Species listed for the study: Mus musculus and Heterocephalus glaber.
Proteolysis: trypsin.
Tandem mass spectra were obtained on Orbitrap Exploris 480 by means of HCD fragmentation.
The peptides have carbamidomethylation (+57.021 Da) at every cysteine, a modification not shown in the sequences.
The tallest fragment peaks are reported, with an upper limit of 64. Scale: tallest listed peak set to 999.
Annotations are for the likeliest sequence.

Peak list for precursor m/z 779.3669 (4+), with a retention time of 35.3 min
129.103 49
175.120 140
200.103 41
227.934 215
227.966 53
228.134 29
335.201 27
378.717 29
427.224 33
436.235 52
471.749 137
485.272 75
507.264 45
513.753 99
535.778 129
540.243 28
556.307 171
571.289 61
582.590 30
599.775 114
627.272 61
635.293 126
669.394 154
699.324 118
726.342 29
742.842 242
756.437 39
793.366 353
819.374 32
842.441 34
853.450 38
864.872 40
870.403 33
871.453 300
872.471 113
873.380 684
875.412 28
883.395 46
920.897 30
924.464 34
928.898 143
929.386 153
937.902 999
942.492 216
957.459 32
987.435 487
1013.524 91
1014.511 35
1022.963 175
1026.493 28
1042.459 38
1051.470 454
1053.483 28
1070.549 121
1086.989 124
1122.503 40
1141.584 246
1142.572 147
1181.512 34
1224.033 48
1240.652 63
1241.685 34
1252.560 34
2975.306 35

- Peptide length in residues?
  It contains 31 residues.

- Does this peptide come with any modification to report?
  Yes, the following: deamidation on N9.

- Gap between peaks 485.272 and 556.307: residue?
  The spacing of 71.035 matches alanine (A), whose residue mass is 71.037.

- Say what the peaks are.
  175.120 -> y1, 200.103 -> int. QA, 228.134 -> int. GAV, 335.201 -> b7++, 378.717 -> b8++, 427.224 -> b9-H2O++, 436.235 -> b9++, 471.749 -> b10++, 485.272 -> b5, 507.264 -> b11++, 513.753 -> y9++, 535.778 -> b12++, 540.243 -> y4, 556.307 -> b6, 571.289 -> b13++, 582.590 -> y16+++, 599.775 -> y11++, 627.272 -> y5, 635.293 -> y12++, 669.394 -> b7, 699.324 -> y13++, 726.342 -> y6, 742.842 -> y14++, 793.366 -> y15++, 853.450 -> b9-H2O, 864.872 -> y16-NH3++, 870.403 -> y8, 871.453 -> b9, 873.380 -> y16++, 928.898 -> y17-H2O++, 929.386 -> y17-NH3++, 937.902 -> y17++, 942.492 -> b10, 987.435 -> y18++, 1013.524 -> b11, 1022.963 -> y19++, 1026.493 -> y9, 1042.459 -> y20-H2O++, 1051.470 -> y20++, 1070.549 -> b12, 1086.989 -> y21++, 1122.503 -> y22++, 1141.584 -> b13, 1181.512 -> y11-NH3, 1240.652 -> b14, 1252.560 -> y12-NH3

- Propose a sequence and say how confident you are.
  {"KVEGAALSN(deam)AAGAVECTSQAGDRGSVSSYDR": "firm"}

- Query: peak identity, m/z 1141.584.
  The identity of the m/z 1141.584 peak is b13: the first 13 residues (KVEGAALSNAAGA), charge 1+.